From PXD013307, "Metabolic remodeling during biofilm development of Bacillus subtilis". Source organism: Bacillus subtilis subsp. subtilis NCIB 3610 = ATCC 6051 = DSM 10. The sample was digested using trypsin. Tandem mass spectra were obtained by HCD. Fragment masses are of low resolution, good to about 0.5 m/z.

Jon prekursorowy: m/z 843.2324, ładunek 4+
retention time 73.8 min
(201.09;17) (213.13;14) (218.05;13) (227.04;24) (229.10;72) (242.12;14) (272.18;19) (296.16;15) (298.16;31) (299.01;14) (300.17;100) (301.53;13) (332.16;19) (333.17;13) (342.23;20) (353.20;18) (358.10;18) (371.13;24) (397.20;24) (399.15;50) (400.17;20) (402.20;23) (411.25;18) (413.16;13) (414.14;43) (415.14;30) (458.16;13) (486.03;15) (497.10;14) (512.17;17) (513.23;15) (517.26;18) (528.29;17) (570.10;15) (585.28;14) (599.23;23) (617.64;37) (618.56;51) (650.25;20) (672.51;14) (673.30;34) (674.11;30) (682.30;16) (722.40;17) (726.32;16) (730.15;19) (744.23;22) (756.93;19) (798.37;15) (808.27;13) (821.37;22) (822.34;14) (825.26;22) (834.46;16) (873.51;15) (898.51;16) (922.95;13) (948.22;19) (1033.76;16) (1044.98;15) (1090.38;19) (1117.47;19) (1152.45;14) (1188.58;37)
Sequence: LDAVLDILSIAKVDELWIQPSSSLLHVPVAK
Confidence: 45%
Other possibilities: LDAVLDIISIAKVDELWIQPSSSLLHVPVAK (45%)
I/L variants: identical fragment masses.
Matched peaks under the best match: 201.09 is a2 or y2-NH3, 218.05 is y2, 229.10 is b2, 272.18 is a3, 300.17 is b3, 397.20 is y4-NH3, 399.15 is b4, 414.14 is y4, 512.17 is b5, 650.25 is y6, 722.40 is b7-H2O, 798.37 is b15²⁺, 948.22 is b17²⁺, 1117.47 is b20²⁺